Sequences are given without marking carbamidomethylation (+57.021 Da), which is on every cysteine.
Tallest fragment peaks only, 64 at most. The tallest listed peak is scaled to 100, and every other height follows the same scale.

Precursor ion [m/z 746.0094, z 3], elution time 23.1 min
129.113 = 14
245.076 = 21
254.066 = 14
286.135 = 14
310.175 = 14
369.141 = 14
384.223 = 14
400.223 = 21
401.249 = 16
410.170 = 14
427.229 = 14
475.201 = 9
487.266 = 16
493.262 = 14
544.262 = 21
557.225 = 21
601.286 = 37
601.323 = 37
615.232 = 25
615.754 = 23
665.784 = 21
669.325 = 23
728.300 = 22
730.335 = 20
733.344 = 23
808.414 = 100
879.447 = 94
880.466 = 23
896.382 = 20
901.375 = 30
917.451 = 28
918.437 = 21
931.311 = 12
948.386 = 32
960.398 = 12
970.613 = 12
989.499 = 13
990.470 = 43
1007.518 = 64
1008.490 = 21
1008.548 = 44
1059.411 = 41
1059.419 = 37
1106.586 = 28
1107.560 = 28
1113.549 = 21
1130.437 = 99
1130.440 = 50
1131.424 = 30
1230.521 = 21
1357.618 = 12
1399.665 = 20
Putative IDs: {"DESTHVDM(+15.99)QAVQADAQALYK": 0.90}
PTMs: oxidation on M8
Calculated monoisotopic mass: 2235.0114 Da
Precursor error: -2.2 ppm
Matched intensity: 34%
Bonds covered: 7 of 19
Observed mass: 2235.006 Da
Assigned peaks: {"b2": 245.08, "y2": 310.18, "internal AQAL": 384.22, "internal QAVQ": 427.23, "y7": 808.41, "y8": 879.45, "y9-H2O": 989.50, "y9-NH3": 990.47, "y9": 1007.52, "b9": 1059.41, "y10": 1106.59, "b10": 1130.44}

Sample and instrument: Sample source (organism): Opisthorchis viverrini. The digest was prepared with trypsin. The data come from TripleTOF 6600.